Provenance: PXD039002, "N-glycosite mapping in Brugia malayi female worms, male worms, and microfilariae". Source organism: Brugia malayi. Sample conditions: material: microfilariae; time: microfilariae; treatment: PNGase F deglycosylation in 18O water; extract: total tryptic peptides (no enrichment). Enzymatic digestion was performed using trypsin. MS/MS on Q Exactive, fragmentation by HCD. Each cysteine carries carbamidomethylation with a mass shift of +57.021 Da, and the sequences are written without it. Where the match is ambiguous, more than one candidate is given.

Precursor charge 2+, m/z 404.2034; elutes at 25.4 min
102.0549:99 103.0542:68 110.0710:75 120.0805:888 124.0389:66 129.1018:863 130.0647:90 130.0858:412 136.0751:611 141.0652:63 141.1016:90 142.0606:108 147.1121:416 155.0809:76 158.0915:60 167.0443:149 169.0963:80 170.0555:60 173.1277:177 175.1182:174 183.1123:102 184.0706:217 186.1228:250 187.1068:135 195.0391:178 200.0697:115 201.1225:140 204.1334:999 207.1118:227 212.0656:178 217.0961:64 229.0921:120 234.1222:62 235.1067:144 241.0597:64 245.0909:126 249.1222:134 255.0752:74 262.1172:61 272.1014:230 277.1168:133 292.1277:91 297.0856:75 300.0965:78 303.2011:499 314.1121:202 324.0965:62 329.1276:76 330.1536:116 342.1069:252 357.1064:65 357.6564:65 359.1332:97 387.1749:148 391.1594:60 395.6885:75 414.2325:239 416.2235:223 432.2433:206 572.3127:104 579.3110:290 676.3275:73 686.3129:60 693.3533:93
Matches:
1. NNFEVGK [confident, 99%]
Elemental formula: C35H54N10O12
Mass error: -0.0 ppm
Share of listed intensity explained: 55%
Bonds covered: 6 of 6
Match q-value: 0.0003
Measured neutral mass: 806.392 Da
Annotated peaks: y_2 204.1334, imm F 120.0805, y_1-H2O 129.1018, y_3 303.2011, y_1 147.1121, y_1-NH3 130.0858, y_5 579.3110, y_2-H2O 186.1228, y_4-H2O 414.2325, y_4 432.2433, b_2-NH3 212.0656, y_2-NH3 187.1068, FE-CO internal 249.1222, FE internal 277.1168, b_2 229.0921, imm E 102.0549, b_3-NH3 359.1332, y_6 693.3533, precursor-NH3^2+ 395.6885, y_6-NH3 676.3275, NF-CO internal 234.1222, NF internal 262.1172, NFE internal 391.1594